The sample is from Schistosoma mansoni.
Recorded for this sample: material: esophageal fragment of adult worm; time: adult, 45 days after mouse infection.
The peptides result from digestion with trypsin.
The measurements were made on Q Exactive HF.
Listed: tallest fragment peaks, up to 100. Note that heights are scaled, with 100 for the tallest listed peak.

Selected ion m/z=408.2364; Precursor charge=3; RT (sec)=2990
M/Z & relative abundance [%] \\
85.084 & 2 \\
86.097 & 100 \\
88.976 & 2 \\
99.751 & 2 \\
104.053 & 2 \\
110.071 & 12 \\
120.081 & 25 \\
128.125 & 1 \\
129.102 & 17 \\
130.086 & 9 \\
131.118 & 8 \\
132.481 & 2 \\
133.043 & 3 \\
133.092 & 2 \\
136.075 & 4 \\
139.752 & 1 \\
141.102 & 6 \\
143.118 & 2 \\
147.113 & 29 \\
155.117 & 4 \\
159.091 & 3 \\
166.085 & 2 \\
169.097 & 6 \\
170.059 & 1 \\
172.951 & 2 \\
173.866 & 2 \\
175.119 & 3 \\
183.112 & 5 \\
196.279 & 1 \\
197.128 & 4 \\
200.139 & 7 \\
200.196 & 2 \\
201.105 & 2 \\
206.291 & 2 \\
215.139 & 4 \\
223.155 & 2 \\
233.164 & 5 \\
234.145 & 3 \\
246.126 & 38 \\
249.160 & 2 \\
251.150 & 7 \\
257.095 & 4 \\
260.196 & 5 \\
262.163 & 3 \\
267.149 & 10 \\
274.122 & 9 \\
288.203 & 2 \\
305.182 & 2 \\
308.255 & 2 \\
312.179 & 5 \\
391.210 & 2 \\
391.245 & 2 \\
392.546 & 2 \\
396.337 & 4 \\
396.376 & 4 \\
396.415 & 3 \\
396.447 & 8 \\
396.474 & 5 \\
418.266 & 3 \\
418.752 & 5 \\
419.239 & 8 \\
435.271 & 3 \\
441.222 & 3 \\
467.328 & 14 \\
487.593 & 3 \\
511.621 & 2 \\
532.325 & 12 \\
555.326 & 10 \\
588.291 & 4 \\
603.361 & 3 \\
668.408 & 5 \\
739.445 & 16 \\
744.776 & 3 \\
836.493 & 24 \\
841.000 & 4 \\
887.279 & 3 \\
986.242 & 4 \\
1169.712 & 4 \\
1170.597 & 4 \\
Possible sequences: {"IC[+57.0215]LPALHIASK": "near certain"}
Order not fixed by the main ion series: I1-C2
Fragment assignments:
mz,ion
86.097,L/I immonium
110.071,H immonium
129.102,y1-H2O
130.086,y1-NH3
133.043,C(cam) immonium
141.102,internal PA-CO
147.113,y1
169.097,internal PA
223.155,internal LH-CO
234.145,y2
246.126,a2
251.150,internal LH
274.122,b2
305.182,y3
418.266,y4
418.752,y8^2
419.239,internal PALH
435.271,internal ALHI
532.325,internal PALHI
555.326,y5
603.361,internal PALHIA
668.408,y6
739.445,y7
836.493,y8